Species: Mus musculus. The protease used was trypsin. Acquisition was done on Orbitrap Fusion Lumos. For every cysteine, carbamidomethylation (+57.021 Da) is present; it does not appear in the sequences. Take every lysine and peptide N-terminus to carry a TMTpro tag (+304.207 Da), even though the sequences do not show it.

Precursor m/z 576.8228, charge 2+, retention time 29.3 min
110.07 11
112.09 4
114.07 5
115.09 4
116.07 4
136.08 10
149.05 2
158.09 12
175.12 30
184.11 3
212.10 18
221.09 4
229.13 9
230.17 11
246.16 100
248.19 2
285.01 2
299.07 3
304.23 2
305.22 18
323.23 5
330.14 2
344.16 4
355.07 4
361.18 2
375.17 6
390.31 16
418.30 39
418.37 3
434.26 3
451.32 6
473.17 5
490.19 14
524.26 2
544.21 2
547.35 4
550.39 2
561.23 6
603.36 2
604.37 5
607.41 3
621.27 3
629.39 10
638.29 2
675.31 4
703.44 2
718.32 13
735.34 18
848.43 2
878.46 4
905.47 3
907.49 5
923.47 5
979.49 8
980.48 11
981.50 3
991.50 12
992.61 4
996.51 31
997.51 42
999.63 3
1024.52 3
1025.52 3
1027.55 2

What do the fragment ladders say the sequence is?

Given a precursor m/z of 576.8228 and a charge of 2+, the neutral mass equals 1151.631 Da.

From a start of water plus a proton (19.018), the y ions read from the C-terminal end:
y1 175.12: +156.10 = R
y2 246.16: +71.04 = A
y3 361.18: +115.02 = D
y4 524.26: +163.08 = Y
y5 638.29: +114.03 = N
y6 735.34: +97.05 = P
MH+ minus the last y ion: 417.30 = L/I with the terminal +304.21

b series read N-terminus first; origin at a proton (1.007):
b1 418.30: +417.29 = L/I with the terminal +304.21
b3 629.39: +211.09 = a gap (could be N + P, in either order)
b5 907.49: +278.10 = a gap (could be D + Y, or F + M, in either order)
Interval from the last b ion to the full peptide (MH+ less H2O): 227.14 = a gap (could be A + R, or L/I + N, or Q + V, in either order)

The peptide comes out as LPNYDAR, calculated mass 1151.626 Da. Note that the steps do not separate L from I.

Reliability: very high, 99%
Peak labels: immonium R-NH3 at 112.09, immonium Y at 136.08, y1-NH3 at 158.09, y1 at 175.12, int(PN-CO) at 184.11, int(PN) at 212.10, y2-NH3 at 229.13, y2 at 246.16, intact tag at 305.22, y3-NH3 at 344.16, y3 at 361.18, int(PNY) at 375.17, a1 at 390.31, b1 at 418.30, int(PNYD) at 490.19, y4 at 524.26, int(PNYDA) at 561.23, y5-NH3 at 621.27, b3 at 629.39, y5 at 638.29, y6-NH3 at 718.32, y6 at 735.34, b5 at 907.49